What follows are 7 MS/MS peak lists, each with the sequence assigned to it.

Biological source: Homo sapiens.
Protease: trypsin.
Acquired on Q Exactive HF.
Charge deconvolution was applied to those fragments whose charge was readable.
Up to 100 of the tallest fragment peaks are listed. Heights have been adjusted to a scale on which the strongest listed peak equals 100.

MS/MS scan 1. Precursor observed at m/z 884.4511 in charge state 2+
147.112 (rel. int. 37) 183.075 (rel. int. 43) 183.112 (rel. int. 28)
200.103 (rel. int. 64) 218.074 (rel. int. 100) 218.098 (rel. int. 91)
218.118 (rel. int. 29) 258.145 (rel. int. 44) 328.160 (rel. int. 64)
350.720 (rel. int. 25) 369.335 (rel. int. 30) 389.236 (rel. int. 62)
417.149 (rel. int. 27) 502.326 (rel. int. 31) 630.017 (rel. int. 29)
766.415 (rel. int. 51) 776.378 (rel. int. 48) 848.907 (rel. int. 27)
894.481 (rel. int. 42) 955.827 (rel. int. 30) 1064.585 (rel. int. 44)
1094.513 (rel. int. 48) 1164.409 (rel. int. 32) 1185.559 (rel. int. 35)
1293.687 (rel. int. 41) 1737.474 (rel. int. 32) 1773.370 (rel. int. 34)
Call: AQQM[Oxidation]TGAAVQTYLLEK
Estimated confidence: 0.99
Modified residues: oxidation on M4; Formula: C76H126N20O26S; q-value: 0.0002; Source protein: Unconventional myosin-XIX (MYO19, Q96H55); Residues: 207-222
Fragment annotation: 328.160 b3 | 200.103 b2 | 389.236 y3 | 766.415 y6 | 776.378 y14-NH3^2+ | 1064.585 y9 | 258.145 y2-H2O | 183.075 b2-NH3 | 894.481 y7 | 1293.687 y12 | 147.112 y1 | 502.326 y4

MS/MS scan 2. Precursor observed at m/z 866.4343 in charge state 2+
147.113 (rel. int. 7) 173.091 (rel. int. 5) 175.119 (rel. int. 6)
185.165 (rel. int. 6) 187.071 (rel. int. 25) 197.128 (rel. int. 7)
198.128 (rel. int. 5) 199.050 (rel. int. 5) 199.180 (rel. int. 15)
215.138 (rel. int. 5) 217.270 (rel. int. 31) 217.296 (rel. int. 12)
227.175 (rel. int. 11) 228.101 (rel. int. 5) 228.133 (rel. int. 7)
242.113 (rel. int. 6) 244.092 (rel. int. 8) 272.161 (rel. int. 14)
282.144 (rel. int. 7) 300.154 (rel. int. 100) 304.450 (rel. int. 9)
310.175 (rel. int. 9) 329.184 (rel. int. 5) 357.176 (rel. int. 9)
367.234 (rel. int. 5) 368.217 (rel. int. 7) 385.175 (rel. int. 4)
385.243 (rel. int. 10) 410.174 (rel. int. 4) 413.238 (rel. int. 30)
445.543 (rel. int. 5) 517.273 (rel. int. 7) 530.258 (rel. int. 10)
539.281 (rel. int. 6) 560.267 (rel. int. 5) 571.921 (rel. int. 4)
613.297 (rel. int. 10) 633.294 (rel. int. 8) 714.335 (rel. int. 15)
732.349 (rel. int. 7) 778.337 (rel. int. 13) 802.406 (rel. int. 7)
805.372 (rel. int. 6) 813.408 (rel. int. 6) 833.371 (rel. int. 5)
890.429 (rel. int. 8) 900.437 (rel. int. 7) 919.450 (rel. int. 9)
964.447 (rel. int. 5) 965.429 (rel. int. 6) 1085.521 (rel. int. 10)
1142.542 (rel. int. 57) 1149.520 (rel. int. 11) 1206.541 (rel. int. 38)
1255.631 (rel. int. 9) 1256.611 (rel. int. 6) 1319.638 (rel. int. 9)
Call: GEILIGGQSVTM[Oxidation]GYYK
Estimated confidence: 0.99
Modified residues: oxidation on M12; Formula: C77H122N18O25S; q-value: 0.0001; Source protein: Fatty acid CoA ligase Acsl3 (ACSL3, O95573); Residues: 526-541
Fragment annotation: 300.154 b3 | 1142.542 y11-CH4SO | 1206.541 y11 | 413.238 b4 | 187.071 b2 | 199.180 int(IL-CO) | 272.161 a3 | 778.337 y6 | 227.175 int(IL) | 1149.520 y10 | 530.258 y4 | 385.243 a4 | 1085.521 y10-CH4SO | 613.297 y5-CH4SO | 310.175 y2 | 1255.631 y12-CH4SO | 1319.638 y12 | 900.437 y8-CH4SO | 147.113 y1 | 282.144 b3-H2O | 228.133 int(IGG) | 813.408 y7-CH4SO | 964.447 y8

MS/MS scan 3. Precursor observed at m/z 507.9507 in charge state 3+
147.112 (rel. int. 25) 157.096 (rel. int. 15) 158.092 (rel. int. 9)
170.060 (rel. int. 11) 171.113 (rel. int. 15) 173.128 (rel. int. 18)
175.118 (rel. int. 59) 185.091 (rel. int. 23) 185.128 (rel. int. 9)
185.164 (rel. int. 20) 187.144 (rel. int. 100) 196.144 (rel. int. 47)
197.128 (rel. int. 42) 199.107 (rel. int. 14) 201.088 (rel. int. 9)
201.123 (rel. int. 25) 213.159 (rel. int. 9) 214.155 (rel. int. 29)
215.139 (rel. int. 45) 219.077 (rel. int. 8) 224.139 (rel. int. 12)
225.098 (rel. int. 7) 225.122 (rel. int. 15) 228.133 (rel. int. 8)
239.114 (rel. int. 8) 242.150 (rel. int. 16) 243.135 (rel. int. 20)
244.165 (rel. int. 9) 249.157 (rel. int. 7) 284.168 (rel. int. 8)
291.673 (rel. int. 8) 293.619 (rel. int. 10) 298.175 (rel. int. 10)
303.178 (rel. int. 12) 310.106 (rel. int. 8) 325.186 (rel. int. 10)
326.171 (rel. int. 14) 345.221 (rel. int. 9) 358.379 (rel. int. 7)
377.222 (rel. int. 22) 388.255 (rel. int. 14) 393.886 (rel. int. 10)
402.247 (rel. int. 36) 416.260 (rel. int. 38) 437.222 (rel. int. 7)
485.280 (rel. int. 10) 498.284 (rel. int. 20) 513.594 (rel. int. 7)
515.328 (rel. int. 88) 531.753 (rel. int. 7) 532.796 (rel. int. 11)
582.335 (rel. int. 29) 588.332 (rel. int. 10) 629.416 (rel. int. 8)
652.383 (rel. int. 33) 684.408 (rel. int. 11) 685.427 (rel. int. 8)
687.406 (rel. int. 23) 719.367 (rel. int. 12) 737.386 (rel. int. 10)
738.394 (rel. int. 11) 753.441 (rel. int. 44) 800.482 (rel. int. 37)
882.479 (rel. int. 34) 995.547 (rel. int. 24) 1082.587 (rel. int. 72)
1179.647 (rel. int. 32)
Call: QITPSLETHLVQR
Estimated confidence: 0.99
Modified residues: none; Formula: C66H112N20O21; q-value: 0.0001; Source protein: 5-taurinomethyluridine-[tRNA] synthase subunit MTO1, mitochondrial (MTO1, Q9Y2Z2); Residues: 414-426
Fragment annotation: 187.144 int(IT-CO) | 515.328 y4 | 1082.587 y9 | 175.118 y1 | 215.139 int(IT) | 753.441 y6 | 197.128 int(IT-H2O) | 402.247 y3 | 882.479 y7 | 652.383 y5 | 1179.647 y10 | 214.155 a2 | 201.123 int(SL) | 185.091 int(PS) | 377.222 y6^2+ | 243.135 int(LE) | 185.164 int(LV-CO) | 498.284 y8^2+ | 173.128 int(SL-CO) | 242.150 b2 | 157.096 int(PS-CO) | 225.122 b2-NH3 | 171.113 int(TP-CO) | 326.171 b3-NH3 | 199.107 int(TP) | 303.178 y2 | 224.139 b2-H2O | 532.796 y9-H2O^2+ | 298.175 int(PSL) | 393.886 y10^3+ | 325.186 b3-H2O | 213.159 int(LV) | 158.092 y1-NH3 | 239.114 int(TH) | 228.133 int(VQ)

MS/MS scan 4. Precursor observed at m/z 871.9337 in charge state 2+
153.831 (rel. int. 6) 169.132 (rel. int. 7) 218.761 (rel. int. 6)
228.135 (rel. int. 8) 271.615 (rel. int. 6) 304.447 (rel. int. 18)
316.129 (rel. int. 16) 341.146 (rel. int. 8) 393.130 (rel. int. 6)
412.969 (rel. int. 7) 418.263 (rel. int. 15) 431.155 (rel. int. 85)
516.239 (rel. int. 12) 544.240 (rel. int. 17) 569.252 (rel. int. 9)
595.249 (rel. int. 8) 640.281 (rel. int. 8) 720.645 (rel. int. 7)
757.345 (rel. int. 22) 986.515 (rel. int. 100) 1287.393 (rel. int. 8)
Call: [Gln->pyro-Glu]-QGFDLNVPGGEIDASLK
Estimated confidence: 0.90
Modified residues: cyclisation to pyroglutamate on the N-terminus; Formula: C77H119N19O27; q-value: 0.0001; Source protein: Neuroblast differentiation-associated protein AHNAK (AHNAK, Q09666); Residues: 5040-5056
Fragment annotation: 986.515 y10 | 431.155 b4 | 757.345 b7 | 544.240 b5 | 316.129 b3 | 418.263 y4 | 569.252 int(PGGEID) | 341.146 int(PGGE) | 228.135 int(LN)

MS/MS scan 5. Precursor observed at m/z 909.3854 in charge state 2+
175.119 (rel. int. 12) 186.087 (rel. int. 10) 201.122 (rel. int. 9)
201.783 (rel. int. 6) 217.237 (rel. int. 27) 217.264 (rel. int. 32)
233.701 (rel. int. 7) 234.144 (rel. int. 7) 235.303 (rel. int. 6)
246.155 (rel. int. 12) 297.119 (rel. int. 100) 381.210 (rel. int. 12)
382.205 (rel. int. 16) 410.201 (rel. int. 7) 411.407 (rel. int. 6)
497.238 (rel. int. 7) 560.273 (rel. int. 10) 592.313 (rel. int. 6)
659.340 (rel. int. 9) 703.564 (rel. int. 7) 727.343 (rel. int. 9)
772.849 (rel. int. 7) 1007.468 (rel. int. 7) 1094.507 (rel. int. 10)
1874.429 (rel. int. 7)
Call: [Gln->pyro-Glu]-QGQISSNYDDAM[Oxidation]QFSK
Estimated confidence: 0.90
Modified residues: cyclisation to pyroglutamate on the N-terminus and oxidation on M12; Formula: C76H112N20O30S; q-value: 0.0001; Source protein: Zinc finger protein 281 (ZNF281, Q9Y2X9); Residues: 524-539
Fragment annotation: 297.119 b3 | 382.205 a4 | 381.210 y3 | 186.087 int(GQ) | 201.122 int(IS) | 727.343 y6 | 497.238 b5 | 410.201 b4 | 234.144 y2

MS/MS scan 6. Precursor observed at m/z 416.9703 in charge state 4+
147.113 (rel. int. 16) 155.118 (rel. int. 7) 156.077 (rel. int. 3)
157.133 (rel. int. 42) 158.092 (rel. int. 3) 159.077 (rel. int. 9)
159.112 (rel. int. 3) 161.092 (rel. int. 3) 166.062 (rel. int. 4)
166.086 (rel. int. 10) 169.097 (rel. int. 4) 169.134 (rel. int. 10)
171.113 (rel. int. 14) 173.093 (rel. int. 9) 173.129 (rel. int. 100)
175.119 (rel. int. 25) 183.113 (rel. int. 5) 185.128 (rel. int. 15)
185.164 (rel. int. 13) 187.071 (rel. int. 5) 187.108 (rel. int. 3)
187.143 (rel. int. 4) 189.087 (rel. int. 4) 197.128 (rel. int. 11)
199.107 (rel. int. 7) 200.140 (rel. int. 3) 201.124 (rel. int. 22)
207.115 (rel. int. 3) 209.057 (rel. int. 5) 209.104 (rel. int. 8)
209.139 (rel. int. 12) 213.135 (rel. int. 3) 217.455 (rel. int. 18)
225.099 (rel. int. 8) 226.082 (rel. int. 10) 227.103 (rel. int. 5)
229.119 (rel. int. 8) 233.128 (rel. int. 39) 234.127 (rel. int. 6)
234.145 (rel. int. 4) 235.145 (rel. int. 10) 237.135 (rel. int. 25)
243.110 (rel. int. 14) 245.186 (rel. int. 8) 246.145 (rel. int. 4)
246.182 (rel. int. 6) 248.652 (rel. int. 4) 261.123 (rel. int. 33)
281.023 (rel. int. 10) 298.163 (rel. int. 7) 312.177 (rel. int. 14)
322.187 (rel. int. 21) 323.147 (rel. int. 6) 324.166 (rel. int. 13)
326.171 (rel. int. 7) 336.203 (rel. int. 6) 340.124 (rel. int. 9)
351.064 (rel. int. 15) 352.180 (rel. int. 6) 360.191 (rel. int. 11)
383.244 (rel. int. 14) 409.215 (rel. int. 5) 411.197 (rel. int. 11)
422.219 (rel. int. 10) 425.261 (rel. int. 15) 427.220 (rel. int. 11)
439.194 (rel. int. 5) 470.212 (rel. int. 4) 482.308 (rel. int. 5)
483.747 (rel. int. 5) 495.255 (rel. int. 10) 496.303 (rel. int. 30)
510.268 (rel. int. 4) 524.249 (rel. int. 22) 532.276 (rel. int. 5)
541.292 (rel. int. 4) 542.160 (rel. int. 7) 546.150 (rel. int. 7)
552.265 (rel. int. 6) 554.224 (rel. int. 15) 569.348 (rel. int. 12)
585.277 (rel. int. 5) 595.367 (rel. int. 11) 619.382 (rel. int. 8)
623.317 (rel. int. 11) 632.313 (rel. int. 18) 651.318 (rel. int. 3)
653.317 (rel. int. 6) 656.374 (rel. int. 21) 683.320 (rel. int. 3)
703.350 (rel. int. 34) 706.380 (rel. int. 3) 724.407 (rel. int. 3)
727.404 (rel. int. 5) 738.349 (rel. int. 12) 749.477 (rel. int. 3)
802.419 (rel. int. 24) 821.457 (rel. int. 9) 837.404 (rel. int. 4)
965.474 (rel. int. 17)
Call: TVAIHSDVDASSVHVK
Estimated confidence: 0.99
Modified residues: none; Formula: C71H117N21O25; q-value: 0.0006; Source protein: Propionyl-CoA carboxylase alpha chain, mitochondrial (PCCA, P05165); Residues: 89-104
Fragment annotation: 173.129 a2 | 201.124 b2 | 656.374 y6 | 147.113 y1 | 383.244 y3 | 569.348 y5 | 246.182 y2 | 183.113 b2-H2O | 482.308 y4 | 727.404 y7

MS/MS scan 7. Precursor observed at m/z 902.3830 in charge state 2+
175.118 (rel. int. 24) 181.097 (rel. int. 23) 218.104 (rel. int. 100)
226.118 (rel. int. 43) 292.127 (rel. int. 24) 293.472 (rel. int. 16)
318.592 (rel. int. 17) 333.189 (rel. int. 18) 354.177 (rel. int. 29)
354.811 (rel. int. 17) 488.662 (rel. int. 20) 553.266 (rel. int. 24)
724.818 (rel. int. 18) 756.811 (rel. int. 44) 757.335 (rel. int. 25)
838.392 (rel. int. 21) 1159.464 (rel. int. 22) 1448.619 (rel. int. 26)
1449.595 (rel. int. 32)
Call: YQPQQDM[Oxidation]SQEGYGTR
Estimated confidence: 0.90
Modified residues: oxidation on M7; Formula: C74H110N22O29S; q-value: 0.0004; Source protein: AT-rich interactive domain-containing protein 1B (ARID1B, Q8NFD5); Residues: 708-722
Fragment annotation: 756.811 y13^2+ | 354.177 int(QPQ) | 175.118 y1 | 292.127 b2 | 553.266 y5 | 1159.464 y10 | 724.818 y13-CH4SO^2+ | 333.189 y3